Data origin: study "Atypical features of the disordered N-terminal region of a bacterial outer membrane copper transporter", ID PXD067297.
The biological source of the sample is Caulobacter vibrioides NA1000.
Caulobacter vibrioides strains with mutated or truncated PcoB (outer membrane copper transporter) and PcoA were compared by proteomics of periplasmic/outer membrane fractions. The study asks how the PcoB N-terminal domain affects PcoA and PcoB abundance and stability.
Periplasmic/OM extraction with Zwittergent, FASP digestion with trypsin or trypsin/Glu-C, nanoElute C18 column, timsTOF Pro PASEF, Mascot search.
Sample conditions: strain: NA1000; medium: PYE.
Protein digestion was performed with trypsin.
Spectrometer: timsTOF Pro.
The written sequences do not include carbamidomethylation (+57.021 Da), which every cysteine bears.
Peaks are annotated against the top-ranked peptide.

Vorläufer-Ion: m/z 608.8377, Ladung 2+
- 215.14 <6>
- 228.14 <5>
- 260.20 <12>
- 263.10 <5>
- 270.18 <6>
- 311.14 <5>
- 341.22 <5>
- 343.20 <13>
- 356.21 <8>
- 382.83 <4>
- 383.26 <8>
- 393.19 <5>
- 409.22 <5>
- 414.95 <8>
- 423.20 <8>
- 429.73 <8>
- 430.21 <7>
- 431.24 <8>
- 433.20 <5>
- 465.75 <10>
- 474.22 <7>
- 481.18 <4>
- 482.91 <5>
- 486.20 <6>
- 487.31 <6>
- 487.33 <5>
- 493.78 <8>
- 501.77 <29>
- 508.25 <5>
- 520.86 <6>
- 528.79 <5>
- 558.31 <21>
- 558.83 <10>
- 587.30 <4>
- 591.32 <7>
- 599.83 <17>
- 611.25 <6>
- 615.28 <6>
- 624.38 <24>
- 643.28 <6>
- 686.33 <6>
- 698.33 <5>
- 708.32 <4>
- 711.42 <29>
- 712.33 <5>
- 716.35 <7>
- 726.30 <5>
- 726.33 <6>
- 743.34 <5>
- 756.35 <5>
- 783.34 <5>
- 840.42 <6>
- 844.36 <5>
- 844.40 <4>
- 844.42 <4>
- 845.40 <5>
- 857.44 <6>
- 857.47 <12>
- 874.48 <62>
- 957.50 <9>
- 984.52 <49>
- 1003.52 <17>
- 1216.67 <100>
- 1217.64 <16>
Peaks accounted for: b2 = 215.14 | int NI = 228.14 | y2 = 260.20 | int NIL = 341.22 | b3 = 343.20 | y6++ = 356.21 | y4 = 487.33 | y8++ = 501.77 | y9++ = 558.31 | prec-H2O++ = 599.83 | y5 = 624.38 | y6 = 711.42 | b6-H2O = 712.33 | b7 = 844.40 | y7 = 874.48 | y8-H2O = 984.52 | prec = 1216.67
Best candidate: TLQYSHNILK
Confidence: 99%
Modifications: none
Monoisotopic mass: 1215.6612 Da
Precursor error: -0.3 ppm
Share of listed intensity explained: 56%
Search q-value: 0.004
Organism: Caulobacter vibrioides
Precursor neutral mass: 1215.661 Da
Cleavage: one end was not made by the enzyme
Residues whose order the peaks leave open: L9-K10